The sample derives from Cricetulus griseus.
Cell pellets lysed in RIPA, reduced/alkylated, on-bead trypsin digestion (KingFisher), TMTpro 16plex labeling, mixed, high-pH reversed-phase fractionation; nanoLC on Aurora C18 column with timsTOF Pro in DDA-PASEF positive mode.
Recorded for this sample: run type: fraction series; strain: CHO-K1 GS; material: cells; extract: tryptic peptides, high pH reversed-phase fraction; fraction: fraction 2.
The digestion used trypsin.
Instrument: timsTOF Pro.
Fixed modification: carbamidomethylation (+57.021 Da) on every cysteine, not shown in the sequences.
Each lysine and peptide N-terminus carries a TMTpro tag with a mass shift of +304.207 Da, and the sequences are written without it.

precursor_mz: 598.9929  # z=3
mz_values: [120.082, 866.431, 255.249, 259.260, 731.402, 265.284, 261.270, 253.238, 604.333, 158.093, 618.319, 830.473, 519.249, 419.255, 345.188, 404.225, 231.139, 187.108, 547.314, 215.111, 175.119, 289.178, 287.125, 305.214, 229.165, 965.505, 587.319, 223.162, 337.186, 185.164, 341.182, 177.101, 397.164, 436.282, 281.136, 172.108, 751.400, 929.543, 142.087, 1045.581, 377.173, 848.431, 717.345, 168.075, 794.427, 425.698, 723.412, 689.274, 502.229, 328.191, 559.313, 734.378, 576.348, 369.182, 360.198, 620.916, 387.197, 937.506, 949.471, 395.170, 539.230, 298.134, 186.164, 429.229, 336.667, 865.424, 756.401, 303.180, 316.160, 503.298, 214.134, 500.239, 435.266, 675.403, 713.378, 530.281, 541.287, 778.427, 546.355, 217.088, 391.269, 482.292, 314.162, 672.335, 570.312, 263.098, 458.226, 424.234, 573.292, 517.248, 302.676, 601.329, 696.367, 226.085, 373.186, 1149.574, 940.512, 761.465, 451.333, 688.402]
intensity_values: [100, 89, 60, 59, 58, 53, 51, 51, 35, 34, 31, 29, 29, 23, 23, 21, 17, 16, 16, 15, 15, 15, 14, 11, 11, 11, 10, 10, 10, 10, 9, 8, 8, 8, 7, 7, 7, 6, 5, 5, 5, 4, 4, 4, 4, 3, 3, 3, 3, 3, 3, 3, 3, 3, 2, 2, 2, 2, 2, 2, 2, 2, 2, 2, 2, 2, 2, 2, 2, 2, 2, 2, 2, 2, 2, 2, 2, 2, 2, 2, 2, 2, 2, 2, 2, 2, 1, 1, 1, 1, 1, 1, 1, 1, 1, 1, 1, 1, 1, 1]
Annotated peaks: 175.119 [y1], 303.180 [y3], 404.225 [y4], 519.249 [y5], 618.319 [y6], 731.402 [y7], 830.473 [y8], 929.543 [y9], 419.255 [b1], 547.314 [b2], 604.333 [b3], 751.400 [b4], 866.431 [b5], 965.505 [b6], 158.093 [y1-NH3], 215.111 [y2-NH3], 387.197 [y4-NH3], 502.229 [y5-NH3], 530.281 [b2-NH3], 587.319 [b3-NH3], 734.378 [b4-NH3], 848.431 [b5-H2O], 391.269 [a1], 576.348 [a3], 723.412 [a4], 937.506 [a6], 120.082 [imm(F)], 305.214 [tag ion]
Putative peptide: NQGFDVVLVDTAGR
Match confidence: 0.99
Modified residues: only the fixed ones; Molecular formula: C72[13C]7H128N20[15N]2O25; Calculated mass: 1793.9597 Da; Precursor error: -1.5 ppm; Explained intensity: 50%; Backbone bonds with an ion: 12 of 13; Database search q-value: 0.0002; Taxon: Cricetulus griseus; Residues the ladder does not order: A12-G13